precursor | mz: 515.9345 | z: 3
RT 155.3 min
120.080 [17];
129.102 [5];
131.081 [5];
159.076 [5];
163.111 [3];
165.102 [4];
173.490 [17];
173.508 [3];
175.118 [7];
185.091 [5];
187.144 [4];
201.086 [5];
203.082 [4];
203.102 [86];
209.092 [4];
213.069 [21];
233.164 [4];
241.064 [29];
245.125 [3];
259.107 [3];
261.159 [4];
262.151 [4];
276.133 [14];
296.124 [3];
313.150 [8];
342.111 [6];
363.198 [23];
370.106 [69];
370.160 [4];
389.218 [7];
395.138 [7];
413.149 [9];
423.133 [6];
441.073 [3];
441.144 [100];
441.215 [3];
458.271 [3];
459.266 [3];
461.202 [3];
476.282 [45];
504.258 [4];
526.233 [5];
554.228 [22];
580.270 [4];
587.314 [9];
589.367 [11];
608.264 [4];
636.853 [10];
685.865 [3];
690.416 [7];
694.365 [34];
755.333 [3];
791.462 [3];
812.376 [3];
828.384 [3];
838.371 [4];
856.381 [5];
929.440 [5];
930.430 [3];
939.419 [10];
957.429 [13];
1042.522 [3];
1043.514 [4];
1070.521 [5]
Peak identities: no assignments
Ranked matches: unknown
Precursor neutral mass: 1544.782 Da

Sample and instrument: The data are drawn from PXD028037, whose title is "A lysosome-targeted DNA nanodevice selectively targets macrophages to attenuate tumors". Organism(s): Mus musculus. The peptides come from proteins digested with trypsin. Instrument = Orbitrap Fusion Lumos; fragmentation = HCD.